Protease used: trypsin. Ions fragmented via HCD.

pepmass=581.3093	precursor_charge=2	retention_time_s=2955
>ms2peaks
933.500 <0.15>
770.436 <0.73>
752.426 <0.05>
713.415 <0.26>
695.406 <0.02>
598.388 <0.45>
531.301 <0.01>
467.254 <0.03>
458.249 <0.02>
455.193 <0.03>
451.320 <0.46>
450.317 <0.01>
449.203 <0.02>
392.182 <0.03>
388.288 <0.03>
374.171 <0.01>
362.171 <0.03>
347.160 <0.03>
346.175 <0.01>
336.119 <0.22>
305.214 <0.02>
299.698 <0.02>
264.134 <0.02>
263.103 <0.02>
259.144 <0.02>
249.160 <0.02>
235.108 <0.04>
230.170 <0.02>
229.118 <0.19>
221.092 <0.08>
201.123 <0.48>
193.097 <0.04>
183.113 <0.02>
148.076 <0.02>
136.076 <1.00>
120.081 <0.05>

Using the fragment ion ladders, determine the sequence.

The precursor at m/z 581.3093, charge 2+, has a neutral mass of 1160.604 Da.

y series | from C-terminus | start H2O + H+ (19.018):
y1 451.320: +432.302 = K(+304.21)
y2 598.388: +147.068 = F
y3 713.415: +115.027 = D
y4 770.436: +57.021 = G
y5 933.500: +163.064 = Y
Last y -> MH+ (whole peptide): 228.11 = a gap (could be D + L/I, or E + V, or M + P, in either order)

b ions in order from the N-terminus, measured from a proton (1.007):
b2 229.118: +228.111 = a gap (could be D + L/I, or E + V, or M + P, in either order)
b3 392.182: +163.064 = Y
b4 449.203: +57.021 = G
Delta (MH+ - H2O - last b): 694.40 = residues not identified by this step

Combined: {228.111}YGDFK(+304.21). These steps give only the mass of each gap.

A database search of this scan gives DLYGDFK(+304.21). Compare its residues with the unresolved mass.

Gap 228.111 -> DL (228.111)
Its calculated mass is 1160.604 Da, and the precursor gives 1160.604.

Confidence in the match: 98%
Matched peaks:
- imm. F, 120.08
- imm. Y, 136.08
- int YG-CO, 193.10
- a2, 201.12
- int YG, 221.09
- b2, 229.12
- int DF-CO, 235.11
- int DF, 263.10
- whole tag, 305.21
- int YGD, 336.12
- b3-H2O, 374.17
- b3, 392.18
- b4, 449.20
- y1, 451.32
- y5-H2O²⁺, 458.25
- y5²⁺, 467.25
- y2, 598.39
- y3-H2O, 695.41
- y3, 713.42
- y4-H2O, 752.43
- y4, 770.44
- y5, 933.50